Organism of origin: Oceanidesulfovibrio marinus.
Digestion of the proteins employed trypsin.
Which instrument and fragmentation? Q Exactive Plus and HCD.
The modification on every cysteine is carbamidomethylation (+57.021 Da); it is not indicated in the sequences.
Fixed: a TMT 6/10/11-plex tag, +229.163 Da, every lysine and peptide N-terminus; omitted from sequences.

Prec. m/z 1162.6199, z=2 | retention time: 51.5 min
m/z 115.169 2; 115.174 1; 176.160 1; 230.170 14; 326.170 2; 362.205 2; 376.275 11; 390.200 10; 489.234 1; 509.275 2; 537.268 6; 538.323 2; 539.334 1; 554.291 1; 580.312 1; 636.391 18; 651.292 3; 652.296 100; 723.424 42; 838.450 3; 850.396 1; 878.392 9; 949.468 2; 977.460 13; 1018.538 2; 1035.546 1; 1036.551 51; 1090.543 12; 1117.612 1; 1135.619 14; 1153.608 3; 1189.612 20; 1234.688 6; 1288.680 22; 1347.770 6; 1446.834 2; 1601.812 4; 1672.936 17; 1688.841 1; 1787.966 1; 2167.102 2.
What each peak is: b3 652.296 | y7 1036.551 | y4 723.424 | b9 1288.680 | b8 1189.612 | y3 636.391 | y13 1672.936 | cleaved tag 230.170 | y8 1135.619 | b6 977.460 | b7 1090.543 | y1 376.275 | b1 390.200 | b5 878.392 | b2 537.268 | y10 1347.770 | y9 1234.688 | b12 1601.812 | y5 838.450 | precursor-18^2 1153.608 | a6 949.468 | int(PEVLV) 538.323 | a1 362.205 | y7-18 1018.538 | y11 1446.834 | a2 509.275 | int(PEV) 326.170 | a5 850.396 | y8-18 1117.612 | y2 539.334 | y14 1787.966 | b13 1688.841
Candidate sequences:
1. CFDPEVLVVPTDSPYK: near certain
PTMs: only the fixed ones
Formula: C101[13C]8H168N20[15N]2O31S
Calculated mass: 2323.2176 Da
Explained intensity: 97%
Backbone bonds with an ion: 13 of 15
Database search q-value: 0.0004
Species: Oceanidesulfovibrio marinus
Neutral mass: 2323.225 Da
Termini: one end was not made by the enzyme
Order not fixed by the main ion series: P4-E5, P10-T11